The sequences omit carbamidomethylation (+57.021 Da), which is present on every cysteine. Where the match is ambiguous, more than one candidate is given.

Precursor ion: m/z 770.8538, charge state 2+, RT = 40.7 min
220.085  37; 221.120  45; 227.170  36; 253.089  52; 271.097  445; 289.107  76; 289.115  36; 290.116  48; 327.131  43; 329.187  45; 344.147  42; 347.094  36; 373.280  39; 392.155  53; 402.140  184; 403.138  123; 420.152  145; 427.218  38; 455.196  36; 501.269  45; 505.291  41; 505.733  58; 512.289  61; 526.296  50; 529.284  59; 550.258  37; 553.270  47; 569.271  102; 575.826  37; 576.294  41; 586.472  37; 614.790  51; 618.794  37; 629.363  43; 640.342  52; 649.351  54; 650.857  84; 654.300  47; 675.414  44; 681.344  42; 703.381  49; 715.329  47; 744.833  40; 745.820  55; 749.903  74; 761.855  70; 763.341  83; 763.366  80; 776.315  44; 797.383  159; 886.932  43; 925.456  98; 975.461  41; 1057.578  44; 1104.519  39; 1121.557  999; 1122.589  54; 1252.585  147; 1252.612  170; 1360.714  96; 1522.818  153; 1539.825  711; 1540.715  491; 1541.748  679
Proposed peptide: NSSMPVQDIQM[Oxidation]FK
Confidence in the match: fairly high, 90%
Runners-up: none
Modified residues: oxidation on M11; Error: -8.5 ppm; Cleavages seen: 5 of 12; Order not shown by the fragments: N1-S3, P5-V6, D8-I9, Q10-K13
Marked peaks: [(289.12, "b(3)"), (392.16, "a(4)"), (402.14, "b(4)-H2O"), (420.15, "b(4)"), (569.27, "y(4)"), (761.86, "precursor-H2O++"), (797.38, "y(6)"), (925.46, "y(7)"), (1104.52, "y(9)-NH3"), (1121.56, "y(9)"), (1252.61, "y(10)"), (1540.72, "precursor")]

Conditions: The enzyme used for digestion was trypsin.